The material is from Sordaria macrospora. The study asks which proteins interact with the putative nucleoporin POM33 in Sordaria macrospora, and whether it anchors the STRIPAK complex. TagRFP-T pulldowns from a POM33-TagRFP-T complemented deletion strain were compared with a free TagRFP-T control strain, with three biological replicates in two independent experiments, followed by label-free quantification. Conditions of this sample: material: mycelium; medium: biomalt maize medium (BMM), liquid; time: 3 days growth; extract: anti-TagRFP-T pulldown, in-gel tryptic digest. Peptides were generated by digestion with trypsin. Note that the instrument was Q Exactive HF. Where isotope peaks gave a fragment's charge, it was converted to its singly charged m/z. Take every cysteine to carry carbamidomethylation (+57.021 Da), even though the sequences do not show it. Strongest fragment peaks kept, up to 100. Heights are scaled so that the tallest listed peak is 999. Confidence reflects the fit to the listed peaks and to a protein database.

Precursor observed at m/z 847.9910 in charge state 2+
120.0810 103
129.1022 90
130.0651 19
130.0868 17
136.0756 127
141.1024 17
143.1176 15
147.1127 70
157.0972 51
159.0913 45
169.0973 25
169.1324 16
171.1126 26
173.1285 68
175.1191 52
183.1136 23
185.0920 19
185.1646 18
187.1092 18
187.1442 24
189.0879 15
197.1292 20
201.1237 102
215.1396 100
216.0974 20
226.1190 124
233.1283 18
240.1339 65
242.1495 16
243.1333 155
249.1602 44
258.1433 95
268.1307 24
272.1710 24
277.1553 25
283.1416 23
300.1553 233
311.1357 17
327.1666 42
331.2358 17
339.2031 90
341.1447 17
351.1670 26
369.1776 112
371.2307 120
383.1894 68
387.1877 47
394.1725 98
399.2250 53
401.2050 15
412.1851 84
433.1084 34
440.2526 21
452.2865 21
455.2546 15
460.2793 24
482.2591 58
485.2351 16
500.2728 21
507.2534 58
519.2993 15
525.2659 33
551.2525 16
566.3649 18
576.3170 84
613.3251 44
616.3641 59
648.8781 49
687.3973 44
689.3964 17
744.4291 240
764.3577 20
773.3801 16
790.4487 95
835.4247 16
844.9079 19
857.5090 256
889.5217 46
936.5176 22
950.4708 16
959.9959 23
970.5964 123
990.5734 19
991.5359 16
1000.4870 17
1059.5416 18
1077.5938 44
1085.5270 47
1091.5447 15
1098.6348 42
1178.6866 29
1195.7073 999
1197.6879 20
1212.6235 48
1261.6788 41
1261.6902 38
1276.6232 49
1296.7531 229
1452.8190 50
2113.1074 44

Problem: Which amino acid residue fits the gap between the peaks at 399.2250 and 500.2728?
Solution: Gap 101.0478: threonine (T), residue mass 101.0477.

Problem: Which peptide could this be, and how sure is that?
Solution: IEGVTPQIIGAGVEALK
Posterior probability: 99%

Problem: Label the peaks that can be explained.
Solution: y_1-H2O 129.1022; y_1-NH3 130.0868; internal IG-CO 143.1176; y_1 147.1127; internal GV 157.0972; internal IG 171.1126; internal VT-CO 173.1285; internal VT-H2O 183.1136; internal VT 201.1237; a_2 215.1396; internal PQ 226.1190; internal GVT-H2O 240.1339; internal QI 242.1495; b_2 243.1333; internal GVT 258.1433; b_3 300.1553; internal TPQ 327.1666; y_3 331.2358; internal PQI 339.2031; a_4 371.2307; internal EGVT 387.1877; b_4 399.2250; internal TPQI 440.2526; internal PQII 452.2865; y_4 460.2793; b_5-H2O 482.2591; b_5 500.2728; y_6 616.3641; y_13++ 648.8781; y_7 687.3973; y_14-H2O++ 689.3964; y_8 744.4291; y_9 857.5090; y_10 970.5964; b_10-H2O 990.5734; b_10-NH3 991.5359; y_11 1098.6348; y_12-NH3 1178.6866; y_12 1195.7073; y_13 1296.7531; y_15 1452.8190

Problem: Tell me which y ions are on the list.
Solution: y1, y3, y4, y6, y7, y8, y9, y10, y11, y12, y13 and y15.

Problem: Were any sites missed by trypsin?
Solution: None present.

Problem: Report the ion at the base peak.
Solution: At m/z 1195.7073 the ion is y_12, which denotes the last 12 residues (PQIIGAGVEALK), charge 1+.

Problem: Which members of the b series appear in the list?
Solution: b2, b3, b4 and b5.